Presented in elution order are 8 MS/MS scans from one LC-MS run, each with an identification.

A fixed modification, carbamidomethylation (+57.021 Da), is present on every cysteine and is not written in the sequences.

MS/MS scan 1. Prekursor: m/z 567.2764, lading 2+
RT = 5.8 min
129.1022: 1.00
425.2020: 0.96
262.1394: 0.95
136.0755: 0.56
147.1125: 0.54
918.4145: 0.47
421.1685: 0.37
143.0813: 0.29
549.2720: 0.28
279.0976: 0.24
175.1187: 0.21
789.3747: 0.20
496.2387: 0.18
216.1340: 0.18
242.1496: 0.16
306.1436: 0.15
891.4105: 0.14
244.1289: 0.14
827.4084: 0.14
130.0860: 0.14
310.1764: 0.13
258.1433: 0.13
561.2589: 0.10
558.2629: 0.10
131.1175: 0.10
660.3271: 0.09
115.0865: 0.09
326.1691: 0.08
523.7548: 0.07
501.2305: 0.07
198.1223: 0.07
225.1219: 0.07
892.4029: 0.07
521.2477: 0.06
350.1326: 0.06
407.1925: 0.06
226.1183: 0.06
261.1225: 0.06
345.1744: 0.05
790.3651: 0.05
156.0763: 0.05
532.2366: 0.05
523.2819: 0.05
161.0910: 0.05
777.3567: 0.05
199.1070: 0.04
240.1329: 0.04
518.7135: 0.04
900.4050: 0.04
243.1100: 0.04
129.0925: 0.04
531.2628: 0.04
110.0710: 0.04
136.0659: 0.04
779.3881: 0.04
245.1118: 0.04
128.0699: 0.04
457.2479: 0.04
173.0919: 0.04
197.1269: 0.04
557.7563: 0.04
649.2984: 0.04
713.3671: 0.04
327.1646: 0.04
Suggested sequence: SKEEVEQER
Confidence in the match: 99%
Calculated monoisotopic mass: 1132.5360 Da
Bond coverage: 6 of 8
Taxon: Marchantia polymorpha
Residues the ladder does not order: E6-E8
Fragment assignments: 175.1187 (y1), 561.2589 (y4), 660.3271 (y5), 789.3747 (y6), 918.4145 (y7), 523.7548 (y8^2+), 216.1340 (b2), 345.1744 (b3), 900.4050 (y7-18), 198.1223 (b2-18), 199.1070 (b2-17), 327.1646 (b3-18), 558.2629 (prec-18^2+)

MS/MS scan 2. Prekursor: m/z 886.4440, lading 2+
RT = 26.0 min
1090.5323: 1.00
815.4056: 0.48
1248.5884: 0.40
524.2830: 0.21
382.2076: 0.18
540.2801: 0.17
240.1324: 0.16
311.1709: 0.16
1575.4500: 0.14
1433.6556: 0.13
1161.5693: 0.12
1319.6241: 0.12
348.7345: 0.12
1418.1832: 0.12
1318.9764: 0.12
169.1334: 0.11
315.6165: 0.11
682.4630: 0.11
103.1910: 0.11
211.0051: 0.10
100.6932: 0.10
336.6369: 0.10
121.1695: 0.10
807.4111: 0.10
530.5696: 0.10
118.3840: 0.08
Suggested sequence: AAPVNASAPGEAETSSGKK
Confidence in the match: 90%
Calculated monoisotopic mass: 1770.8748 Da
Bond coverage: 8 of 18
Taxon: Marchantia polymorpha
Residues the ladder does not order: P9-E11, A12-K19
Fragment assignments: 807.4111 (y8), 1090.5323 (y11), 1161.5693 (y12), 1248.5884 (y13), 1319.6241 (y14), 1433.6556 (y15), 815.4056 (y17^2+), 240.1324 (b3), 524.2830 (b6), 311.1709 (PVN internal), 382.2076 (APVN internal)

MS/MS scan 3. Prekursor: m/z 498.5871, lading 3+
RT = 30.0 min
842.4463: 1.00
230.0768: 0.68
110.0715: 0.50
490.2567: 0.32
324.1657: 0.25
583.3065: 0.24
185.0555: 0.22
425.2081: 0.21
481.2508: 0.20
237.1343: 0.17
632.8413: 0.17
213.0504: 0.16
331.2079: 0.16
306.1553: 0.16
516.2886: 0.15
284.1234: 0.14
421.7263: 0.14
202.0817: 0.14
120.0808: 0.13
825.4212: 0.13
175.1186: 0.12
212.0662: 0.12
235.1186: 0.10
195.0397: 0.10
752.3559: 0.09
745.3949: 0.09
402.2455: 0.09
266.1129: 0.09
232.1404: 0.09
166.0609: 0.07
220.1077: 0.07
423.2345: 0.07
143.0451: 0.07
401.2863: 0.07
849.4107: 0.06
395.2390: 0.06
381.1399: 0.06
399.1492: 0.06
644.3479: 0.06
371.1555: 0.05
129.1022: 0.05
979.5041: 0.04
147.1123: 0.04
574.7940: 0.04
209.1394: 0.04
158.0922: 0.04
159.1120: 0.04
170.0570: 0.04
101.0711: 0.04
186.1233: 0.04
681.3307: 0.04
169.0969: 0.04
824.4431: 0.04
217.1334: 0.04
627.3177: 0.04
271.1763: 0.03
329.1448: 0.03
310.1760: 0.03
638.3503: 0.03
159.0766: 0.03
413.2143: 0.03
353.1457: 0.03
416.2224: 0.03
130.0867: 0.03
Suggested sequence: DNVSVHPTQNAVGR
Confidence in the match: 99%
Calculated monoisotopic mass: 1492.7383 Da
Bond coverage: 11 of 13
Residues the ladder does not order: D1-N2, S4-V5
Fragment assignments: 175.1186 (y1), 232.1404 (y2), 331.2079 (y3), 402.2455 (y4), 516.2886 (y5), 644.3479 (y6), 745.3949 (y7), 842.4463 (y8), 421.7263 (y8^2+), 979.5041 (y9), 490.2567 (y9^2+), 583.3065 (y11^2+), 632.8413 (y12^2+), 230.0768 (b2), 329.1448 (b3), 158.0922 (y1-17), 627.3177 (y6-17), 824.4431 (y8-18), 825.4212 (y8-17), 413.2143 (y8-17^2+), 481.2508 (y9-18^2+), 574.7940 (y11-17^2+), 212.0662 (b2-18), 213.0504 (b2-17), 399.1492 (b4-17), 202.0817 (a2), 209.1394 (VH-28 internal), 235.1186 (HP internal), 237.1343 (VH internal), 306.1553 (SVH-18 internal), 324.1657 (SVH internal), 423.2345 (VSVH internal), 101.0711 (imm(Q)), 110.0715 (imm(H))

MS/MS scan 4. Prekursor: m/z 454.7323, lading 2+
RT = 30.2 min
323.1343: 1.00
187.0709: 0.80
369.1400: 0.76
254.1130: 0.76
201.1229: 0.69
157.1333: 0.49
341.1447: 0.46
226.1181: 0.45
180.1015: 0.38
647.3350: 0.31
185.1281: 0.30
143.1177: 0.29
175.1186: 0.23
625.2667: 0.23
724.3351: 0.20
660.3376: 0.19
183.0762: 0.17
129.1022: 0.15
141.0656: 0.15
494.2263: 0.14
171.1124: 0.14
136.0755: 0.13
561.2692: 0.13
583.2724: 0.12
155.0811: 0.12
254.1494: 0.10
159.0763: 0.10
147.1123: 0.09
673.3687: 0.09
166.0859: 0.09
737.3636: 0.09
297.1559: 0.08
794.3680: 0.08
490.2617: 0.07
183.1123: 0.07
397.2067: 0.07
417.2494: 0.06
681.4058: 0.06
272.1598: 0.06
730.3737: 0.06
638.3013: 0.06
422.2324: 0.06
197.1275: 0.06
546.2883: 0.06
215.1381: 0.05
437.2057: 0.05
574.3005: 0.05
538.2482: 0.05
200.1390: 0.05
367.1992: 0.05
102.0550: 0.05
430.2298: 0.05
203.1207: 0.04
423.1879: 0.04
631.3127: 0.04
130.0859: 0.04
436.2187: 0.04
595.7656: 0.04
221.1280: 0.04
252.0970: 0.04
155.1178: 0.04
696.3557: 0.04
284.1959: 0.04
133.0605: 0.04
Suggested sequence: ALVMAM(ox)EK
Confidence in the match: 90%
Calculated monoisotopic mass: 907.4507 Da
Bond coverage: 5 of 7
Taxon: Marchantia polymorpha
Residues the ladder does not order: A1-L2, M6-E7
Fragment assignments: 147.1123 (y1), 423.1879 (y3), 494.2263 (y4), 625.2667 (y5), 724.3351 (y6), 185.1281 (b2), 284.1959 (b3), 129.1022 (y1-18), 130.0859 (y1-17), 430.2298 (y4-64), 561.2692 (y5-64), 660.3376 (y6-64), 157.1333 (a2), 102.0550 (imm(E))

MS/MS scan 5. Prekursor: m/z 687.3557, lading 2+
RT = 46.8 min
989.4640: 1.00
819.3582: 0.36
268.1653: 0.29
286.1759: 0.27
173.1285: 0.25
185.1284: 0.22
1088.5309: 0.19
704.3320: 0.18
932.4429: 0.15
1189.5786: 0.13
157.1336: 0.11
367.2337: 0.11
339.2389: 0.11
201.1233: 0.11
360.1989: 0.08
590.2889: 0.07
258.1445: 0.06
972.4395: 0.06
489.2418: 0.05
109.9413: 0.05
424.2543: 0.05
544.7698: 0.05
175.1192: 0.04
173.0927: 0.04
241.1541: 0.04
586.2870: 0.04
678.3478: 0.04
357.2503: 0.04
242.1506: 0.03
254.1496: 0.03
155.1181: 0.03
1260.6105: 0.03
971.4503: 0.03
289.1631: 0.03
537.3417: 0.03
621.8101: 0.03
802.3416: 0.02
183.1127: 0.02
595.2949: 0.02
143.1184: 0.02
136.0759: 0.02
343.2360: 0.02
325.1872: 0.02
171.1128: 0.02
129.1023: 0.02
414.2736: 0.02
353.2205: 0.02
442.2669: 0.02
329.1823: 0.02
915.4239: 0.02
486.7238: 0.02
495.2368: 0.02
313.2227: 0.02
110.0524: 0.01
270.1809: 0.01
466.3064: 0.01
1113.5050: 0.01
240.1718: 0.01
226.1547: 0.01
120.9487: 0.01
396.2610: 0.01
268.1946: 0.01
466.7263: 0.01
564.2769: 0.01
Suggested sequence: LATVGLDNTEANR
Confidence in the match: 99%
Calculated monoisotopic mass: 1372.6947 Da
Bond coverage: 12 of 12
Taxon: Marchantia polymorpha
Residues the ladder does not order: none
Fragment assignments: 175.1192 (y1), 289.1631 (y2), 360.1989 (y3), 489.2418 (y4), 590.2889 (y5), 704.3320 (y6), 819.3582 (y7), 932.4429 (y8), 466.7263 (y8^2+), 989.4640 (y9), 495.2368 (y9^2+), 1088.5309 (y10), 544.7698 (y10^2+), 1189.5786 (y11), 595.2949 (y11^2+), 1260.6105 (y12), 185.1284 (b2), 286.1759 (b3), 442.2669 (b5), 915.4239 (y8-17), 971.4503 (y9-18), 972.4395 (y9-17), 486.7238 (y9-17^2+), 586.2870 (y11-18^2+), 621.8101 (y12-18^2+), 268.1653 (b3-18), 367.2337 (b4-18), 424.2543 (b5-18), 537.3417 (b6-18), 157.1336 (a2), 414.2736 (a5), 678.3478 (prec-18^2+), 143.1184 (GL-28 internal), 171.1128 (GL internal), 173.0927 (AT internal), 173.1285 (TV-28 internal), 183.1127 (TV-18 internal), 201.1233 (TV internal), 258.1445 (TVG internal), 270.1809 (VGL internal), 329.1823 (ATVG internal)

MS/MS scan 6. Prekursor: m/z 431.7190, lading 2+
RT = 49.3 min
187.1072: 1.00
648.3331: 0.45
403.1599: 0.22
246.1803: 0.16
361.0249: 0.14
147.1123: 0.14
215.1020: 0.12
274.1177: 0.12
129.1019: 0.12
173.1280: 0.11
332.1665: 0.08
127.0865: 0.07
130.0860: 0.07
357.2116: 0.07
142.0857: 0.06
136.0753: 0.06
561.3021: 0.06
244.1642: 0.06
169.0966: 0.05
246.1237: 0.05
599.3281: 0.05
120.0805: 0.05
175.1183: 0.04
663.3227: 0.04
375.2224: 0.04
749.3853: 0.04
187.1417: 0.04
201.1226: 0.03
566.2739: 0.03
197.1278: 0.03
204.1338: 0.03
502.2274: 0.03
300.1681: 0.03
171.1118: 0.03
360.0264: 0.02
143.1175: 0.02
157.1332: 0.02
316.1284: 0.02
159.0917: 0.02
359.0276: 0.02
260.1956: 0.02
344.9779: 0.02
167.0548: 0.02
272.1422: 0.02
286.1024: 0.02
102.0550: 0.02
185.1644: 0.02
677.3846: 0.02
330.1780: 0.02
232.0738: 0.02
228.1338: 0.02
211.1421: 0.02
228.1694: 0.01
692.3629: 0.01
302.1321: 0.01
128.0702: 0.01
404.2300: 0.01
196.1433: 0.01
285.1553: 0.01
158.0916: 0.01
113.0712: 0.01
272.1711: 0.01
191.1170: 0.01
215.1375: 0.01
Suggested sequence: DVSWEVK
Confidence in the match: 99%
Calculated monoisotopic mass: 861.4232 Da
Bond coverage: 5 of 6
Residues the ladder does not order: D1-V2
Fragment assignments: 147.1123 (y1), 246.1803 (y2), 375.2224 (y3), 561.3021 (y4), 648.3331 (y5), 215.1020 (b2), 302.1321 (b3), 129.1019 (y1-18), 130.0860 (y1-17), 228.1694 (y2-18), 357.2116 (y3-18), 187.1072 (a2), 246.1237 (SW-28 internal), 274.1177 (SW internal), 316.1284 (WE internal), 403.1599 (SWE internal), 502.2274 (VSWE internal), 102.0550 (imm(E)), 159.0917 (imm(W))

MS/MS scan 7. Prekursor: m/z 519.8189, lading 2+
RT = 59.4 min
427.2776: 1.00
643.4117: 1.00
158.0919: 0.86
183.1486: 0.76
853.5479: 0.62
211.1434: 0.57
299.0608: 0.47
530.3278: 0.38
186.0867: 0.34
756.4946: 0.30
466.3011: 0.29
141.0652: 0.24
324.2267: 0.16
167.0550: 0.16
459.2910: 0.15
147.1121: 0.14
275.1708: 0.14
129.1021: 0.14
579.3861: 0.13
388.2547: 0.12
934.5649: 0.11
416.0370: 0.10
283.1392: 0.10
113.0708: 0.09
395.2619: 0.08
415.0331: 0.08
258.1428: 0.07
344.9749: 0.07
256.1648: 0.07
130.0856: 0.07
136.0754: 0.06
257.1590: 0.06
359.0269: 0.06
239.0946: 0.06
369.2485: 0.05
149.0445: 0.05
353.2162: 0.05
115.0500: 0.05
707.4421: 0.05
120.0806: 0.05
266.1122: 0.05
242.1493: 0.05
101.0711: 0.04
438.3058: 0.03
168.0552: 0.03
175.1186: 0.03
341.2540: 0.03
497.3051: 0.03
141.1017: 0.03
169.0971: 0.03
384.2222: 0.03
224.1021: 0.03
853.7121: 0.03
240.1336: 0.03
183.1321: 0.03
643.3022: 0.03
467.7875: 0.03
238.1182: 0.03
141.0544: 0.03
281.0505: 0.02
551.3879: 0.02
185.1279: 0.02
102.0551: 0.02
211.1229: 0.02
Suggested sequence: NAPIIAAIQK
Confidence in the match: 99%
Calculated monoisotopic mass: 1037.6233 Da
Bond coverage: 8 of 9
Taxon: Marchantia polymorpha
Residues the ladder does not order: N1-A2
Fragment assignments: 147.1121 (y1), 275.1708 (y2), 388.2547 (y3), 459.2910 (y4), 530.3278 (y5), 643.4117 (y6), 756.4946 (y7), 853.5479 (y8), 427.2776 (y8^2+), 186.0867 (b2), 283.1392 (b3), 129.1021 (y1-18), 130.0856 (y1-17), 257.1590 (y2-18), 258.1428 (y2-17), 266.1122 (b3-17), 158.0919 (a2), 141.1017 (AP-28 internal), 169.0971 (AP internal), 183.1486 (PI-28 internal), 185.1279 (IA internal), 211.1434 (PI internal), 242.1493 (IQ internal), 256.1648 (IAA internal), 324.2267 (PII internal), 369.2485 (IIAA internal), 384.2222 (AAIQ internal), 395.2619 (APII internal), 466.3011 (PIIAA internal), 579.3861 (PIIAAI internal), 101.0711 (imm(Q))

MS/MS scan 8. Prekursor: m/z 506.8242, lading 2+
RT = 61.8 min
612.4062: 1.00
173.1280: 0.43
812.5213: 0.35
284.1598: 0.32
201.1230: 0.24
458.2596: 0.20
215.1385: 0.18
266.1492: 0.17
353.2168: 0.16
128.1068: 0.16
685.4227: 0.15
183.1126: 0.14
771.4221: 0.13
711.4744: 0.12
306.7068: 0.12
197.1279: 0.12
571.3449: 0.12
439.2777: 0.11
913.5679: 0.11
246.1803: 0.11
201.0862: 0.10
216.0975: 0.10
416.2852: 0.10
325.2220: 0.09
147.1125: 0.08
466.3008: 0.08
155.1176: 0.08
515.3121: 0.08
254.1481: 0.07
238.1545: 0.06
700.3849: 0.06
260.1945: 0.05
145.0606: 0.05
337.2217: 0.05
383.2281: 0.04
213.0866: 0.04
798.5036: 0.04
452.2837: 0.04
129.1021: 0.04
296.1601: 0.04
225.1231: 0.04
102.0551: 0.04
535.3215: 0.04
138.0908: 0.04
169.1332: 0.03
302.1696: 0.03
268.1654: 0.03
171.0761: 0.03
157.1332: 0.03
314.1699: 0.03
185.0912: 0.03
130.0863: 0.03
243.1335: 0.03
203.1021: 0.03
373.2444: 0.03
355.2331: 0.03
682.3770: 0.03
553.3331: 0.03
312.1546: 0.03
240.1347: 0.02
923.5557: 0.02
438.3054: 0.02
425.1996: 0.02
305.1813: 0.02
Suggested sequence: VTTVPVGVLK
Confidence in the match: 99%
Calculated monoisotopic mass: 1011.6328 Da
Bond coverage: 7 of 9
Taxon: Marchantia polymorpha
Residues the ladder does not order: P5-V6, G7-V8
Fragment assignments: 147.1125 (y1), 260.1945 (y2), 416.2852 (y4), 612.4062 (y6), 306.7068 (y6^2+), 711.4744 (y7), 812.5213 (y8), 913.5679 (y9), 201.1230 (b2), 302.1696 (b3), 129.1021 (y1-18), 130.0863 (y1-17), 183.1126 (b2-18), 284.1598 (b3-18), 383.2281 (b4-18), 173.1280 (a2), 169.1332 (VP-28 internal), 185.0912 (TT-18 internal), 197.1279 (VP internal), 203.1021 (TT internal), 254.1481 (PVG internal), 353.2168 (VPVG internal), 466.3008 (PVGVL internal)
Probable co-eluting peptide: ELAELPDVK (2+, m/z 507.28): 243.1335 (b2), 246.1803 (y2), 314.1699 (b3), 458.2596 (y4), 571.3449 (y5), 700.3849 (y6), 771.4221 (y7)

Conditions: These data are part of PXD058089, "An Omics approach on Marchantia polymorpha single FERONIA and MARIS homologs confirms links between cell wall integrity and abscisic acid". Sample species: Marchantia polymorpha. Recorded for this sample: run type: fraction series; material: thallus with rhizoids; pooled conditions: Tak-1, Tak-2, Mpfer-1, Mpmri-1; extract: strong cation exchange fractionation; fraction: SCX fraction 5. Proteins were digested with trypsin. Acquired on Q Exactive Plus with HCD.